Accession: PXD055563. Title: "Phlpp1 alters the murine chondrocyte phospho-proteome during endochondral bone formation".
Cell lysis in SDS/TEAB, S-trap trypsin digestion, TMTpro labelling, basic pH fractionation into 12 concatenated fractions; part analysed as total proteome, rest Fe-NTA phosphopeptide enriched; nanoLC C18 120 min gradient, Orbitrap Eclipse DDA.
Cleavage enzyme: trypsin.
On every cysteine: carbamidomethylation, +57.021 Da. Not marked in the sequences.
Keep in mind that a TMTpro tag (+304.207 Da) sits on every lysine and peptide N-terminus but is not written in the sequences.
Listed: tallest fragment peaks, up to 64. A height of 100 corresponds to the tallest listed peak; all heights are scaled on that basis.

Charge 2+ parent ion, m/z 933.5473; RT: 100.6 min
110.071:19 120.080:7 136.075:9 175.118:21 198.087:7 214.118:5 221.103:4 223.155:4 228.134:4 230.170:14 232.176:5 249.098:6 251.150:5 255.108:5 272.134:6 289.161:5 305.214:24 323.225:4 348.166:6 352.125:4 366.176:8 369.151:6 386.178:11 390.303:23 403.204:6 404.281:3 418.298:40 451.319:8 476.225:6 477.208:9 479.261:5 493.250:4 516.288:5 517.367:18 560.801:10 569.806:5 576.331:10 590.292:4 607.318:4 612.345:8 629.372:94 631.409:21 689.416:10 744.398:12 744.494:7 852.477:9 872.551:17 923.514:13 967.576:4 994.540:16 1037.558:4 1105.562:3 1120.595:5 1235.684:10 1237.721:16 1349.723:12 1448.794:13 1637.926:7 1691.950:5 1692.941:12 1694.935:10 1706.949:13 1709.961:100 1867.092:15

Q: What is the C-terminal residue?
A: R, arginine.

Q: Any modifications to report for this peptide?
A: No, none to report.

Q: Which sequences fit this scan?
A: LVNLQHLDLLNNR (0.99)

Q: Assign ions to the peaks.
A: 175.118: y1 +R | 289.161: y2 +N | 403.204: y3 +N | 516.288: y4 +L | 629.372: y5 +L | 744.398: y6 +D | 994.540: y8 +HL | 1235.684: y10 +LQ | 1349.723: y11 +N | 1448.794: y12 +V | 418.298: b1 +L | 517.367: b2 +V | 631.409: b3 +N | 744.494: b4 +L | 872.551: b5 +Q | 1237.721: b8 +HLD | 272.134: y2-NH3 | 386.178: y3-NH3 | 612.345: y5-NH3 | 390.303: a1 | 214.118: VN internal | 223.155: HL-CO internal | 228.134: NL internal | 251.150: HL internal | 366.176: HLD internal | 479.261: HLDL internal | 493.250: NLQH internal | 110.071: imm(H) | 305.214: tag ion

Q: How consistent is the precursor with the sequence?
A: theoretical_mz=933.5477; error=-0.4 ppm.

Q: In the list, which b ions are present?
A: b1, b2, b3, b4, b5 and b8.

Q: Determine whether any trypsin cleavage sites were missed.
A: Count: 0.